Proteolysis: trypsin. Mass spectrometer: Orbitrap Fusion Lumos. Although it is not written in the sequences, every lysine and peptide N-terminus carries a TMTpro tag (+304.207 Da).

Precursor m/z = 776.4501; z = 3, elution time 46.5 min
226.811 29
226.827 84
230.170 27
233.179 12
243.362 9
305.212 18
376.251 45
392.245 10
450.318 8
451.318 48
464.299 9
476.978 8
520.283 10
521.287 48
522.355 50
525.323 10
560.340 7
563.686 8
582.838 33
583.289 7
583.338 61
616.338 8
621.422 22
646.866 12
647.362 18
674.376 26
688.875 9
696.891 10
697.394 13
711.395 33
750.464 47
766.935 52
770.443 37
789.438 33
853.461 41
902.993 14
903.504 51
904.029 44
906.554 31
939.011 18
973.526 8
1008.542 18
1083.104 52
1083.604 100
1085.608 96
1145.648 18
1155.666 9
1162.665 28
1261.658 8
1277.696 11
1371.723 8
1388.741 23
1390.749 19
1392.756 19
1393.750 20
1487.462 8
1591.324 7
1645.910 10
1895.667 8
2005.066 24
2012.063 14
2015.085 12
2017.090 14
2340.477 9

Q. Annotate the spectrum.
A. b5++ at 583.338; y2 at 522.355; b2 at 521.287; y1 at 451.318; y4 at 750.464; y11++ at 904.029; precursor-H2O+++ at 770.443; b9++ at 789.438; b7++ at 711.395; y6 at 906.554; y8 at 1162.665; y3 at 621.422; b6++ at 647.362; intact tag at 305.212; y8-NH3 at 1145.648; b12++ at 939.011; y9 at 1277.696; b1 at 392.245

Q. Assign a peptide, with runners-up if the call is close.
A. SEPKDQQGVEVAK, confident

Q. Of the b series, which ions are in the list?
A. b1, b2, b5, b6, b7, b9 and b12.

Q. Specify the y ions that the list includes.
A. y1, y2, y3, y4, y6, y8, y9 and y11.

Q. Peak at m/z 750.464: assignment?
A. m/z: 750.464 | Ion: y4 | Description: the last 4 residues (EVAK), charge 1+